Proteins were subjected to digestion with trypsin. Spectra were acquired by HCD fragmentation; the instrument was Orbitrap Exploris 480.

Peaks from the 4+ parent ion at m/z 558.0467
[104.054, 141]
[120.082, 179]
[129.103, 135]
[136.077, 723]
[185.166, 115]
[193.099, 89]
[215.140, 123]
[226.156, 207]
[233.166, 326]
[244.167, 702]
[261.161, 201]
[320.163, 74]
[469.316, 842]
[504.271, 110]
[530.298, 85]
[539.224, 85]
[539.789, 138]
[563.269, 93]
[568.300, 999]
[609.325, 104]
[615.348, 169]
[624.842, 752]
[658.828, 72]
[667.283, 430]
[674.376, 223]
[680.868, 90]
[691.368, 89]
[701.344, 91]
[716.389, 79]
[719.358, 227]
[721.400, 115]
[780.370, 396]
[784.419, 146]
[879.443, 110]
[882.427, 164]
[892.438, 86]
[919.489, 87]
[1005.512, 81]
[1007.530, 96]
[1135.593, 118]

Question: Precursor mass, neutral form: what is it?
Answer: Mass (neutral) 2228.158 Da, computed as (m/z − 1.00728) × 4.

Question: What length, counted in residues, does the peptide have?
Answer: The peptide has 22 residues.

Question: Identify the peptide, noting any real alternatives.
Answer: {"IFMGGGVGYVIGAGTQHDPKPK": 0.99}

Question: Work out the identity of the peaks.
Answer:
- y11++, 568.30
- y4+, 469.32
- y12++, 624.84
- Imm-Y, 136.08
- y2+, 244.17
- a2+, 233.17
- b8+, 719.36
- y13++, 674.38
- y2-H2O+, 226.16
- b2+, 261.16
- Imm-F, 120.08
- b9+, 882.43
- y15++, 784.42
- Imm-M, 104.05
- y10++, 539.79
- y1-H2O+, 129.10
- y11+, 1135.59
- y6+, 721.40
- y9++, 504.27
- y9+, 1007.53
- b6+, 563.27
- b8-H2O+, 701.34
- a8+, 691.37
- y19++, 919.49
- internal VGY, 320.16

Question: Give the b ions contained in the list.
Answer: b2, b6, b8 and b9.

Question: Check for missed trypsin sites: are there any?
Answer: Zero missed sites.

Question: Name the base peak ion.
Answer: The signal at m/z 568.300 is annotated y11++: the last 11 residues (GAGTQHDPKPK), charge 2+.